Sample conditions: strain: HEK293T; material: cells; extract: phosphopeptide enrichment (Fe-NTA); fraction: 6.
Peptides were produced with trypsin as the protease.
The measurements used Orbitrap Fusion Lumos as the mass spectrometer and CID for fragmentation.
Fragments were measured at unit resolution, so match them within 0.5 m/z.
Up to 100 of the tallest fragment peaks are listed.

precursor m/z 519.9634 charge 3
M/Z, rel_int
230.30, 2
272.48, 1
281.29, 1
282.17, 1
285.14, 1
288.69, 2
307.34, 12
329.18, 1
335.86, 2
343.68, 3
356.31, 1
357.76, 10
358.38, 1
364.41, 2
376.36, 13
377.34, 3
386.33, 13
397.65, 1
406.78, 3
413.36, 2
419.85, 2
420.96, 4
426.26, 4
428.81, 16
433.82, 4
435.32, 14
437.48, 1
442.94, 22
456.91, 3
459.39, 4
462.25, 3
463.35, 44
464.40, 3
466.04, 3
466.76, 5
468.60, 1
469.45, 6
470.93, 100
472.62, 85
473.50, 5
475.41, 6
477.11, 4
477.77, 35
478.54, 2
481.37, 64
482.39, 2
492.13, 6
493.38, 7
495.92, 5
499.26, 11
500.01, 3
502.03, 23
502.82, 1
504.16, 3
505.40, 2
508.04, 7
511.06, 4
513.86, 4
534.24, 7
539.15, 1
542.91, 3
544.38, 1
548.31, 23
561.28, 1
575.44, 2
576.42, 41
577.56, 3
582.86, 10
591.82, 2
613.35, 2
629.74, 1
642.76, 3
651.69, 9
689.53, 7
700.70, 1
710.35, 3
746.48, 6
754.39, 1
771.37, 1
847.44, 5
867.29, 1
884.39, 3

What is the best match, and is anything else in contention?
[TMT6plex]-RGTS[Phospho]TGIISK[TMT6plex]
Certainty: 90%

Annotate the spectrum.
ion	m/z
y(2)	463.35
y(3)	576.42
b(8)++	548.31
b(7)-H3PO4++	442.94
b(6)++	435.32
y(1)	376.36
b(1)	386.33
b(4)-H3PO4++	307.34
b(9)-H2O++	582.86
b(5)-H3PO4++	357.76
y(4)	689.53
y(5)	746.48
y(3) iso1	577.56
b(9)-H3PO4++	542.91
b(5)++	406.78
y(1) iso1	377.34
y(2) iso1	464.40
b(9)++	591.82

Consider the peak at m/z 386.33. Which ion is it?
The signal at m/z 386.33 is annotated b(1): the first residue (R), charge 1+.

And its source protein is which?
Serine/threonine-protein kinase MARK1 (MARK1, Q9P0L2), residues 646 to 655.

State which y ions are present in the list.
y1, y2, y3, y4 and y5.